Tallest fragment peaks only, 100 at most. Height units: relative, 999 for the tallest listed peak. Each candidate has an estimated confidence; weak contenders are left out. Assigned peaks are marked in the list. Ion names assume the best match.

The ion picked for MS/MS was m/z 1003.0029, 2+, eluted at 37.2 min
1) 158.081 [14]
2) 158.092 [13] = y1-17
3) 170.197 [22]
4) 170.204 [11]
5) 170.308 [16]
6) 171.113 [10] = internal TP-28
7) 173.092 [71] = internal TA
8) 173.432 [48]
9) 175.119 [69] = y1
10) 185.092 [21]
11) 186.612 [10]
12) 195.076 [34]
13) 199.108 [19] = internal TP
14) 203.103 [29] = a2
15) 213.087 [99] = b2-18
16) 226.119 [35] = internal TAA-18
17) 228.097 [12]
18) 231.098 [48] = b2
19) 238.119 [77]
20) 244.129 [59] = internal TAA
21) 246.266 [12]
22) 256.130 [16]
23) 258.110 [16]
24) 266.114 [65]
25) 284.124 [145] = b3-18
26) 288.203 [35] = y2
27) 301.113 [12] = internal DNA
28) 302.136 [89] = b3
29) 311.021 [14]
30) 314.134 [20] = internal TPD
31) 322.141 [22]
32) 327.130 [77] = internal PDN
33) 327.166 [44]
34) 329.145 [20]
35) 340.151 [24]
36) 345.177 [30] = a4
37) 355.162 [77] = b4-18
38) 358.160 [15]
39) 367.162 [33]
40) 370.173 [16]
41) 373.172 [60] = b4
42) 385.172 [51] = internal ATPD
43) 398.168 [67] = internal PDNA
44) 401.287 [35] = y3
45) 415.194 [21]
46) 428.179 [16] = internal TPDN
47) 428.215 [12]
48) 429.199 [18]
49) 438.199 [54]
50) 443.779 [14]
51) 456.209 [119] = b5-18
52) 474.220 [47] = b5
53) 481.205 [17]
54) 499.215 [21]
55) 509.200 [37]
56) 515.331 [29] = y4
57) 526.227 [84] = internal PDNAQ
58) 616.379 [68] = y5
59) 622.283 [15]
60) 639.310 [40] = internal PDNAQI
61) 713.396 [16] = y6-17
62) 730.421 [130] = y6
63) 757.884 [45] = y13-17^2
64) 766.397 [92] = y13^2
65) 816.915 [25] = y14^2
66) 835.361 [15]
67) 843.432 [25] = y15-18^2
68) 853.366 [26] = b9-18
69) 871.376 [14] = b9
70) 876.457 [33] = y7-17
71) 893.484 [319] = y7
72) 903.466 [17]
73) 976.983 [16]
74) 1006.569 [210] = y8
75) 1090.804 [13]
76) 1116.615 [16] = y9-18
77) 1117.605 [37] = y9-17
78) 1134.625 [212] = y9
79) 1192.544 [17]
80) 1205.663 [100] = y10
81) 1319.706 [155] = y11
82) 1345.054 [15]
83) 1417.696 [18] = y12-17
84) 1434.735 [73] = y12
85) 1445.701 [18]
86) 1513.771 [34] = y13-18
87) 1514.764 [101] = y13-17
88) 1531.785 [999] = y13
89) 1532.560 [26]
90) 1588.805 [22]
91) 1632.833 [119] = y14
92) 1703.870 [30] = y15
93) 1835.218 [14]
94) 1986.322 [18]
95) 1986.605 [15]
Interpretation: ETAATPDNAQIYNTNLIR [0.99]
Modified residues: none
Precursor error: +0.0 ppm
Cleavages seen: 16 of 17
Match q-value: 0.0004
Observed mass: 2003.991 Da

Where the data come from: The enzyme used for digestion was trypsin. MS instrument: Orbitrap Fusion | fragmentation: HCD.